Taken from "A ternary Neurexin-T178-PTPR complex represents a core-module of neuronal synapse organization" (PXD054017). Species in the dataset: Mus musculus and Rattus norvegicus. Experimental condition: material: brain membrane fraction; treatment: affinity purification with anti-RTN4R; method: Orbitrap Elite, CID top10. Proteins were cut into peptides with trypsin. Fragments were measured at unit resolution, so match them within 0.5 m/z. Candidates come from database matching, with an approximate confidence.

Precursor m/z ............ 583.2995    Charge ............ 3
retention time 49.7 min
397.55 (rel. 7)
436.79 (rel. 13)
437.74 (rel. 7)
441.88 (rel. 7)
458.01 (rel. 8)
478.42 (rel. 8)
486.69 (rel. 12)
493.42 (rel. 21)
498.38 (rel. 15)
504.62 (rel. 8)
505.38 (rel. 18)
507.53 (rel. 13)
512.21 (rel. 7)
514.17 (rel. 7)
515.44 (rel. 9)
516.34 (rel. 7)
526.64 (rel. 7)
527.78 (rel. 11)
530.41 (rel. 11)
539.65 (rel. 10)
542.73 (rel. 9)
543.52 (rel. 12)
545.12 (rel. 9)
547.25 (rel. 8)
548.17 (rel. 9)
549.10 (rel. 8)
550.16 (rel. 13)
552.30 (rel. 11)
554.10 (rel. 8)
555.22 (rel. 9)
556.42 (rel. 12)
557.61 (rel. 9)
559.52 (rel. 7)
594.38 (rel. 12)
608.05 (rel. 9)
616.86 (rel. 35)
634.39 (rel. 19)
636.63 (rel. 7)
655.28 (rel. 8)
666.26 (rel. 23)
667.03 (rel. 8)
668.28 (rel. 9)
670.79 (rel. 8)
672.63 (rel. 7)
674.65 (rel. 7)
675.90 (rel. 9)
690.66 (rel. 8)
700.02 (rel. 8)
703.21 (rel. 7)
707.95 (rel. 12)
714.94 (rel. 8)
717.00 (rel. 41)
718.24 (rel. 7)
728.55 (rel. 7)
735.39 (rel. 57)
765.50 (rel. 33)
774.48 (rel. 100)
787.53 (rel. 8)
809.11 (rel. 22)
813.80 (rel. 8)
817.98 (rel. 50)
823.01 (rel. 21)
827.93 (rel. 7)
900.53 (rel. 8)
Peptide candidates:
1. LSDTVDRLLTESNER (prob. 0.99)
Molecular formula: C71H122N22O29
Mass error: +1.1 ppm
Intensity explained: 44%
Bonds covered: 9 of 14
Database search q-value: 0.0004
Neutral mass: 1746.877 Da
Order not fixed by the main ion series: T4-V5, R7-L8, S12-R15
Peaks accounted for: y4 505.38 | y5 +E 634.39 | y6 +T 735.39 | y9²⁺ +RLL 559.52 | y10²⁺ +D 616.86 | y12²⁺ +TV 717.00 | y13²⁺ +D 774.48 | y14²⁺ +S 817.98 | b8 900.53 | b9²⁺ +L 507.53 | b5-H2O or b9-H2O²⁺ 498.38 | b12²⁺ or y11²⁺ 666.26 | b7 or b14²⁺ 787.53